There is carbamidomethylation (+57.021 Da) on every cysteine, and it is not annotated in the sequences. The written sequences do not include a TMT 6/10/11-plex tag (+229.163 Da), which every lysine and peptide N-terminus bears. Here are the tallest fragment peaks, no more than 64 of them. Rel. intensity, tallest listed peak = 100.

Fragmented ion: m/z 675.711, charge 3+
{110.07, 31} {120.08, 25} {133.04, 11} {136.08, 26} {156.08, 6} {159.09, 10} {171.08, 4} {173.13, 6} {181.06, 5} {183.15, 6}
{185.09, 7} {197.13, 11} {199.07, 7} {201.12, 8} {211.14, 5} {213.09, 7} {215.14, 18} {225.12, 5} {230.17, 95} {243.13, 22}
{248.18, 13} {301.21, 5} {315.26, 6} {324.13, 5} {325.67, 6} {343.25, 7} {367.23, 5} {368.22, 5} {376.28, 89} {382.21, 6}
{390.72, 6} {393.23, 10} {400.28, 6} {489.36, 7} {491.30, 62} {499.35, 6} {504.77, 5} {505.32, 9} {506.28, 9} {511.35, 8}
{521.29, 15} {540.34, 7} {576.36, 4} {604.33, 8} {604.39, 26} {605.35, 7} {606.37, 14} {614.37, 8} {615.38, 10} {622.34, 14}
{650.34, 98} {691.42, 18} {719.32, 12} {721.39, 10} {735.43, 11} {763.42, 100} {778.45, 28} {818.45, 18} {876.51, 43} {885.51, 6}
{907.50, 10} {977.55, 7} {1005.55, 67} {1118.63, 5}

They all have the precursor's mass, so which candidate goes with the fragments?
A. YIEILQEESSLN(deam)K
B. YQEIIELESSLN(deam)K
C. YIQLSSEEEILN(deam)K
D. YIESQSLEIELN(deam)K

Answer: B (YQEIIELESSLN(deam)K). Matches among the b and y ions: 8 for A, 13 for B, 4 for C and 5 for D.

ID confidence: confident
Fragment annotation:
imm. Y	136.08
int. SL-CO	173.13
int. SL	201.12
int. EI-CO	215.14
int. EI-H2O	225.12
cleaved tag	230.17
int. EI	243.13
y_1	376.28
b_1	393.23
y_2	491.30
b_2	521.29
y_3	604.39
a_3	622.34
b_3	650.34
y_4	691.42
a_4	735.43
b_4	763.42
y_5	778.45
b_5	876.51
y_6	907.50
a_6	977.55
b_6	1005.55
b_7	1118.63